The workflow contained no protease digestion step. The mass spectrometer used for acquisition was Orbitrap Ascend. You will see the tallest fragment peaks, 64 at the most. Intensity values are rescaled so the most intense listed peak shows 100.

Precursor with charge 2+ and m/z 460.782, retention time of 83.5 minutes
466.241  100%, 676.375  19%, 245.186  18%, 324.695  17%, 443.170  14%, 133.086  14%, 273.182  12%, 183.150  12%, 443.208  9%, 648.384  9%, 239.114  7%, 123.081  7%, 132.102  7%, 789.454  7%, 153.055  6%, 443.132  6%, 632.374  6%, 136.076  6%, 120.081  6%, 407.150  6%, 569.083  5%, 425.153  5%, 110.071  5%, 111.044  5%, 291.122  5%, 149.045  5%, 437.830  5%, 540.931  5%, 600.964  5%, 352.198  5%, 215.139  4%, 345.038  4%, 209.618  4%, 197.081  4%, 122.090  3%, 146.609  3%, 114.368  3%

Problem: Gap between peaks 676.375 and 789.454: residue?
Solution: The two peaks differ by 113.079; this matches leucine or isoleucine (L/I), residue mass 113.084.

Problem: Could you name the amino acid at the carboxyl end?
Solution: Leucine or isoleucine, symbol L/I.

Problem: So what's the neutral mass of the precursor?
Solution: Taking the proton mass 1.00728 off the m/z and then multiplying by 2 gives 919.549 Da.

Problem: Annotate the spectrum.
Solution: 466.241 b4, 676.375 b6, 245.186 y2, 648.384 a6, 239.114 b2, 132.102 y1, 789.454 b7, 110.071 imm(H), 352.198 b3, 215.139 internal TI

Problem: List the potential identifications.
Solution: HTINPILL, 0.95